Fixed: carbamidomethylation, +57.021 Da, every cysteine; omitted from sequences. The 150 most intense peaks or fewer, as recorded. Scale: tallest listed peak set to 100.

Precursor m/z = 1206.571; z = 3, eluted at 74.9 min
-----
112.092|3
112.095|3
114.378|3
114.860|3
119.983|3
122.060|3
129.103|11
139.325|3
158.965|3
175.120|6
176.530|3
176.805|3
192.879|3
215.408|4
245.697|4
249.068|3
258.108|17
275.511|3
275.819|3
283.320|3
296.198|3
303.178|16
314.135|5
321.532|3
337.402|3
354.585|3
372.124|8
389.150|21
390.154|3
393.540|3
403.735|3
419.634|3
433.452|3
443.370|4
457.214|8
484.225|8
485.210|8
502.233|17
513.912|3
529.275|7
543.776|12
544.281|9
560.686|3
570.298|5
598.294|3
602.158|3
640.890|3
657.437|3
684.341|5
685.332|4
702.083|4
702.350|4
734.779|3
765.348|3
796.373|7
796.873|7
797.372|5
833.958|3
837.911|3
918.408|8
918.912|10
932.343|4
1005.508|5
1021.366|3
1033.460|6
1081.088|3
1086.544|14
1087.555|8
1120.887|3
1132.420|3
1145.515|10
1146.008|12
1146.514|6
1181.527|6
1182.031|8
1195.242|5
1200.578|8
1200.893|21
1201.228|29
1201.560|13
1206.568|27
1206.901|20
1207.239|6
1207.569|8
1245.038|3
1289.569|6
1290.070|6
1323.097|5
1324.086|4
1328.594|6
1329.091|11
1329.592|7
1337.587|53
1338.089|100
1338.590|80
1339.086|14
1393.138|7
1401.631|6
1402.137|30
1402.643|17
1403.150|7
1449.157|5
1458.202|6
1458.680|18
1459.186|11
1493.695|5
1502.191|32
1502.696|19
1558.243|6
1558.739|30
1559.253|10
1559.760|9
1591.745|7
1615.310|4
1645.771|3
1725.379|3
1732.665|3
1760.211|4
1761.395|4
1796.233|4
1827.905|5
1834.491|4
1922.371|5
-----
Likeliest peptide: QEMLLSLKPSEAPELDEDEGFGDWSQRPEQR picked at isotope +1 0.90
PTMs: none
Chemical formula: C155H238N42O56S
Monoisotopic mass: 3615.6788 Da
Protein match: Lymphocyte-specific protein 1 (LSP1, P33241)
Position in protein: 61-91
Precursor neutral mass: 3616.691 Da (M+1 peak)
Order not fixed by the main ion series: Q1-E2, L5-S6, P9-A12, P13-D16, E17-D18, E19-D23, W24-R27, P28-E29
Peaks accounted for:
  175.120 y1
  303.178 y2
  529.275 y4
  1086.544 y8
  543.776 y8++
  1591.745 y13
  796.373 y13++
  918.408 y15++
  1145.515 y19++
  1337.587 y23++
  1401.631 y24++
  1558.243 y27++
  258.108 b2
  389.150 b3
  502.233 b4
  702.350 b6
  1328.594 y23-H2O++
  1393.138 y24-NH3++
  1449.157 y25-H2O++
  372.124 b3-NH3
  484.225 b4-H2O
  485.210 b4-NH3
  598.294 b5-NH3
  684.341 b6-H2O
  685.332 b6-NH3
  314.135 internal-PSE
  390.154 b3 M+1
  544.281 y8++ M+1
  796.873 y13++ M+1
  797.372 y13++ M+2
  918.912 y15++ M+1
  1087.555 y8 M+1
  1146.008 y19++ M+1
  1146.514 y19++ M+2
  1329.091 y23-H2O++ M+1
  1329.592 y23-H2O++ M+2
  1338.089 y23++ M+1
  1338.590 y23++ M+2
  1339.086 y23++ M+3
  1402.137 y24++ M+1
  1402.643 y24++ M+2
  1403.150 y24++ M+3
  1558.739 y27++ M+1
  1559.253 y27++ M+2
  1559.760 y27++ M+3

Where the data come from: Organism(s): Homo sapiens. Sample conditions: clinical group: histologically normal; time: adult; material: natural killer cells; extract: SDS-PAGE gel protein fractionation; method: gel fractionation, LTQ Orbitrap Elite; fraction: 13. Protein cleavage by trypsin. Fragmented using HCD.